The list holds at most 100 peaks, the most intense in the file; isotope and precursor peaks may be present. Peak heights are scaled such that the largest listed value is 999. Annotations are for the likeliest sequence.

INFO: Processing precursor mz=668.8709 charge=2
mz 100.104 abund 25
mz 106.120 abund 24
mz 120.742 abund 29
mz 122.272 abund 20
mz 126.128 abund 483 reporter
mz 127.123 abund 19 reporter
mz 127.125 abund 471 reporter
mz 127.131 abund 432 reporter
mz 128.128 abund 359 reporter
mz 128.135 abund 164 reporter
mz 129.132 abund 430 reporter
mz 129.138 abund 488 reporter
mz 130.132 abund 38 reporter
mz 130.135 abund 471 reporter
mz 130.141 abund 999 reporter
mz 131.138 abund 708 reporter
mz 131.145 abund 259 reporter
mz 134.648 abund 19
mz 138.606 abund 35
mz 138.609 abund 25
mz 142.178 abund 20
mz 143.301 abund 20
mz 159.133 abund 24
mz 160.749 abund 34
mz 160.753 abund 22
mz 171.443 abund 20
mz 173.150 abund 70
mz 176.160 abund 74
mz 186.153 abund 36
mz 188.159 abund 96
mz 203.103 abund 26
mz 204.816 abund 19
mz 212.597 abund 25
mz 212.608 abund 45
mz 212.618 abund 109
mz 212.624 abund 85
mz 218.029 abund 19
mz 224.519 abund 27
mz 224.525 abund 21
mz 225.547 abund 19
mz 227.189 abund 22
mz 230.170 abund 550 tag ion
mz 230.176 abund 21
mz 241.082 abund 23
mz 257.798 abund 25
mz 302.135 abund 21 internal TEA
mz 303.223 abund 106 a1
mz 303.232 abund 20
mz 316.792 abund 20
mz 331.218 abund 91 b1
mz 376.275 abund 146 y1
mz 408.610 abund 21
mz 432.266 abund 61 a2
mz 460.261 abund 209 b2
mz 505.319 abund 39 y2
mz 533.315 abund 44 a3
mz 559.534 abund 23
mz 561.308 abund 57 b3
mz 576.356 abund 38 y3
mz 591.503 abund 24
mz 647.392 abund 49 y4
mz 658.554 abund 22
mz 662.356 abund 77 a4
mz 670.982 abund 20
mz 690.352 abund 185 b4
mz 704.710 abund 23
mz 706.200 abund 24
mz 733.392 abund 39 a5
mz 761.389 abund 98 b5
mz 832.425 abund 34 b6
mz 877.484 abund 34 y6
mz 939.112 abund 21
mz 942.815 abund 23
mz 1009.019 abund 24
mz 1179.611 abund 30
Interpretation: [+229.1629]-TETEAAEK[+229.1629] (prob. 0.99)
Modifications: a TMT 6/10/11-plex tag on the N-terminus and a TMT 6/10/11-plex tag on K8
Molecular formula: C51[13C]8H99N11[15N]2O21
Precursor mass error: -1.1 ppm
Explained intensity: 84%
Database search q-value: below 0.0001
Precursor neutral mass: 1335.727 Da

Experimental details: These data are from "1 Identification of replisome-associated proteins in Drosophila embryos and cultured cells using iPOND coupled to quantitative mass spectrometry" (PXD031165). This sample is of Drosophila melanogaster origin. Experimental condition: material: whole embryos; time: 3-5 h after egg laying (post-MZT); extract: iPOND streptavidin pull-down of EdU-labelled nascent chromatin; multiplexed conditions: EdU pulse and thymidine chase replicates. Digestion of the proteins employed trypsin. Fragmentation used: HCD.